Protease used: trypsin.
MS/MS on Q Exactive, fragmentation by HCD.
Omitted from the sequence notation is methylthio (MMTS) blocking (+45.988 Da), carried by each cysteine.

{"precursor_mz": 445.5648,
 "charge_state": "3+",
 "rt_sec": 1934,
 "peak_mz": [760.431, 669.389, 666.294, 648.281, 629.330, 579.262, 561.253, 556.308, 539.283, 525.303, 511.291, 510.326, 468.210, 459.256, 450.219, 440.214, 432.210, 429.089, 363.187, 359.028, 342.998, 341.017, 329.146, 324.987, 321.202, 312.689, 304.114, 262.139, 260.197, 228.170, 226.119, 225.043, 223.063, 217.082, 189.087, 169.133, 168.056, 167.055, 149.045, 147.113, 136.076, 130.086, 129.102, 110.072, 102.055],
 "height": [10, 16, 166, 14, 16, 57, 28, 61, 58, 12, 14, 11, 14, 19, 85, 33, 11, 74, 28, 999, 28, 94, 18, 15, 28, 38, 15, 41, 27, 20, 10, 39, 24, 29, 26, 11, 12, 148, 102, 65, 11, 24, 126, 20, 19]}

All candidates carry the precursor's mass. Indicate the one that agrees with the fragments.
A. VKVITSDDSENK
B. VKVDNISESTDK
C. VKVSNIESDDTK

Answer: B
Number of matched b and y ions: 2 for A, 9 for B and 4 for C.

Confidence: 0.99
What each peak is:
102.055  imm. E
129.102  y1-H2O
130.086  y1-NH3
147.113  y1
228.170  b2
262.139  y2
304.114  internal SES
329.146  internal VDN
363.187  y3
432.210  y4-H2O
450.219  y4
539.283  b5-NH3
556.308  b5
561.253  y5-H2O
579.262  y5
648.281  y6-H2O
666.294  y6
669.389  b6